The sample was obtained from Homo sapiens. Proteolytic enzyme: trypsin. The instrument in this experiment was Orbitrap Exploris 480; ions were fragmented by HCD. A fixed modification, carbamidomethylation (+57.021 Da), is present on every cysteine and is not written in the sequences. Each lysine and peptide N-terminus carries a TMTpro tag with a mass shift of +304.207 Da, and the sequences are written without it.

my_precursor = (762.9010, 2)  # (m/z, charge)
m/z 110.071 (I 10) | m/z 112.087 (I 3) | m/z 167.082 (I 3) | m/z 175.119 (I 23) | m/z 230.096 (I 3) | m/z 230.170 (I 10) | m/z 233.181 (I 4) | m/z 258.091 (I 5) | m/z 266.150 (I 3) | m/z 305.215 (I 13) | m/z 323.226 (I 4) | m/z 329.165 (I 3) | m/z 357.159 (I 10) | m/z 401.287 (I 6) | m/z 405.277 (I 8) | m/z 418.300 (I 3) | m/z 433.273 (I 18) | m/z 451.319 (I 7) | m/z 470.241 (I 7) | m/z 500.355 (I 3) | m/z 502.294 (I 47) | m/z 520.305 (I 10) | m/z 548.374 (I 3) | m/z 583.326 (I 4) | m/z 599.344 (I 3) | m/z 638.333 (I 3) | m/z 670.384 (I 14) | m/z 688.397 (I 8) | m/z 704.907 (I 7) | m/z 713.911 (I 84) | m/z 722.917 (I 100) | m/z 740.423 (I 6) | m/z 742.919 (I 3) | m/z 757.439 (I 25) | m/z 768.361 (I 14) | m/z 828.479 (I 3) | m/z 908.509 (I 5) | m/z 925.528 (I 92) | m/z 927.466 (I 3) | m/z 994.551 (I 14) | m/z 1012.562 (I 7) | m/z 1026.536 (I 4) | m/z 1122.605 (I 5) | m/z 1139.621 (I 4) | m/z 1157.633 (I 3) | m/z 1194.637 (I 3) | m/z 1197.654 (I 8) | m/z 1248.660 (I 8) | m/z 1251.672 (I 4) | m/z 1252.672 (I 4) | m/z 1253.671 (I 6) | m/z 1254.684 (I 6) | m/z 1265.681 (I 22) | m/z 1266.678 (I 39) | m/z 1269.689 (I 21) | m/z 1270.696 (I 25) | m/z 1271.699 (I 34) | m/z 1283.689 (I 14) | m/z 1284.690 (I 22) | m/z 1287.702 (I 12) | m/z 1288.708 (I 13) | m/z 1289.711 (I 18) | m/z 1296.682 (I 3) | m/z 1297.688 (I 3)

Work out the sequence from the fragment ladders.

Precursor m/z 762.9010 at 2+ works out to 1523.787 Da neutral mass.

The y ladder begins at 19.018 (water plus a proton) and is read from the C-terminus:
y1 175.119: +156.101 = R
y3 401.287: +226.168 = a gap consistent with L/I + L/I
y4 500.355: +99.068 = V
y6 757.439: +257.084 = perhaps C(+57.02) + P, or E + Q (order unknown)
y7 828.479: +71.040 = A
y8 925.528: +97.049 = P
Difference between MH+ and the last y ion: 599.27 = unidentified residues

Here is the b series, read from the N-terminus and starting from a proton (1.007):
b1 433.273: +432.266 = Q with the terminal +304.21
b? 768.361: +335.088 = unidentified residues

Between the cleavages of b 433.273 and y 925.528, by the precursor mass: 167.00 = S(+79.97)

Combined: QS[+79.9663]PA<257.084>V<226.168>R. These steps give only the mass of each gap.

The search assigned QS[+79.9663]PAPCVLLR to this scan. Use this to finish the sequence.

PC[+57.0215] accounts for the 257.084 gap (calc. 257.083).
LL accounts for the 226.168 gap (calc. 226.168).
Calculated mass 1523.786 Da; observed 1523.787 Da.

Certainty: very strong, 99%
Interpreted peaks:
ion	m/z
immonium R-NH3	112.087
y1	175.119
internal PC-CO	230.096
internal PC	258.091
internal PAP	266.150
cleaved tag	305.215
internal PCV	357.159
y3	401.287
a1	405.277
b1	433.273
internal PCVL	470.241
y4	500.355
b2-H3PO4	502.294
internal PCVLL	583.326
b3-H3PO4	599.344
internal PAPCVL	638.333
b4-H3PO4	670.384
parent-H3PO4²⁺	713.911
y6	757.439
b4	768.361
y7	828.479
y8-NH3	908.509
y8	925.528
b6-H3PO4	927.466
y9-H3PO4	994.551
b7-H3PO4	1026.536
b8-H3PO4	1139.621